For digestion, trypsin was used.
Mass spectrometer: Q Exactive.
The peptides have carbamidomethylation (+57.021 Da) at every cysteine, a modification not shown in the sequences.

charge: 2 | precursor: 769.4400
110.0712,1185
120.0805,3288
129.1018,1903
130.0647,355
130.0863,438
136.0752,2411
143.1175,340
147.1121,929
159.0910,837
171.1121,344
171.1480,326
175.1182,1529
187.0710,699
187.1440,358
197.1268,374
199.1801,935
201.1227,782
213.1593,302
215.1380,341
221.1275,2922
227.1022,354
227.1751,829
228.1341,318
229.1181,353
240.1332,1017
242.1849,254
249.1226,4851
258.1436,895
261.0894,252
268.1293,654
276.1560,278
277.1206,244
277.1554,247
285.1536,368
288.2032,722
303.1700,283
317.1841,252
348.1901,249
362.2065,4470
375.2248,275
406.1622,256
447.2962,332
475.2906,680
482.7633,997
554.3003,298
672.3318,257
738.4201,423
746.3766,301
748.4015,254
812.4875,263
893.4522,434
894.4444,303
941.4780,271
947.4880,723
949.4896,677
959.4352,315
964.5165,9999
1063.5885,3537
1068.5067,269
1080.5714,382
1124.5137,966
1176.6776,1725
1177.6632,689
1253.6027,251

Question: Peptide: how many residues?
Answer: Peptide length = 13 residues.

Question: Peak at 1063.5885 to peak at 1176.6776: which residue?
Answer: Subtraction gives 113.0891, which matches the residue mass of leucine or isoleucine (L/I) (113.0841).

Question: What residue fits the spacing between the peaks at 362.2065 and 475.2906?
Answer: Peak-to-peak difference 113.0841; matches leucine or isoleucine (L/I), residue mass 113.0841.

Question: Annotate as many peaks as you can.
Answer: Imm-H 110.0712, Imm-F 120.0805, y1 175.1182, int VP 197.1268, int LI-CO 199.1801, int IV 213.1593, a2 221.1275, int PE 227.1022, int LI 227.1751, b2 249.1226, y2 288.2032, b3 362.2065, a4 447.2962, b4 475.2906, y8(2+) 482.7633, y4 554.3003, y6 738.4201, y8-NH3 947.4880, y8 964.5165, y9 1063.5885, y10 1176.6776

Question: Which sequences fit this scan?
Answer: TFLIVPELAHELR (prob. 99%)

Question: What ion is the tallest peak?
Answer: The peak at m/z 964.5165 is assigned to y8, which represents the last 8 residues (PELAHELR), charge 1+.

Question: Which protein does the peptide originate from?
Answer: E3.1.3.5 (MEDL_37563, A0A8S3T186), residues 340 to 352.

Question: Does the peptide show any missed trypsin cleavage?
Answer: The peptide contains none.

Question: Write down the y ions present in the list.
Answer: y1, y2, y4, y6, y8, y9 and y10.